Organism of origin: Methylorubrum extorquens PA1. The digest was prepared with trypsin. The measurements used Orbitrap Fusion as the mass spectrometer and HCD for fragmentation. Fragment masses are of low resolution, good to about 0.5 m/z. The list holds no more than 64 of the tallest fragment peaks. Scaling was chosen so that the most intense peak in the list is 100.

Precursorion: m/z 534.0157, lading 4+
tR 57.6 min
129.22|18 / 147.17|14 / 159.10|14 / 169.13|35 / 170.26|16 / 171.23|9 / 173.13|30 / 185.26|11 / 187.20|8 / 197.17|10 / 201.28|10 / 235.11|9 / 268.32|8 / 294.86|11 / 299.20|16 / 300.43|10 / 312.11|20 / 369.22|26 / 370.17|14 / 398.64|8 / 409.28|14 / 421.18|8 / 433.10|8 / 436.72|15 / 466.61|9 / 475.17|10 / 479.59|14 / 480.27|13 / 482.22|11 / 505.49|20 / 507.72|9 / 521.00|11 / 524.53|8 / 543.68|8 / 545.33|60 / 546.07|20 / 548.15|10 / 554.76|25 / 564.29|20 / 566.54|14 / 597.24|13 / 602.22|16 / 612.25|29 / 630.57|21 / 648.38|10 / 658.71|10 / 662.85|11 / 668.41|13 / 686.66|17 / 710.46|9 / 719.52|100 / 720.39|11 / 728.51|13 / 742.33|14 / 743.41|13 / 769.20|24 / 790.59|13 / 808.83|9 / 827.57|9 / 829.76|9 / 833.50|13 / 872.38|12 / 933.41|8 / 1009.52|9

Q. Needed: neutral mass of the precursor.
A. 2132.034 Da, found by subtracting 1.00728 from the m/z and multiplying the difference by 4.

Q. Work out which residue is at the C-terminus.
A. Residue: arginine (R).

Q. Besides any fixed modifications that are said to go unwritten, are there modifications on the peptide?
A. Yes, modified as follows: carbamidomethylation on C17.

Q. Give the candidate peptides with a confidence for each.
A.
- ESLGLPVLTDVHEAEHC[Carbamidomethyl]AR (prob. 99%)

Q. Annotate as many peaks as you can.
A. b3-H2O = 312.11, b4-H2O = 369.22, b5-H2O = 482.22, y14(3+) = 545.33, y9(2+) = 554.76, b6 = 597.24, y10(2+) = 612.25, y11(2+) = 662.85, y12(2+) = 719.52, y13(2+) = 769.20, y7 = 872.38, y8 = 1009.52

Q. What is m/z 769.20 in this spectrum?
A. Identity of m/z 769.20: y13(2+) - the last 13 residues (VLTDVHEAEHCAR), charge 2+.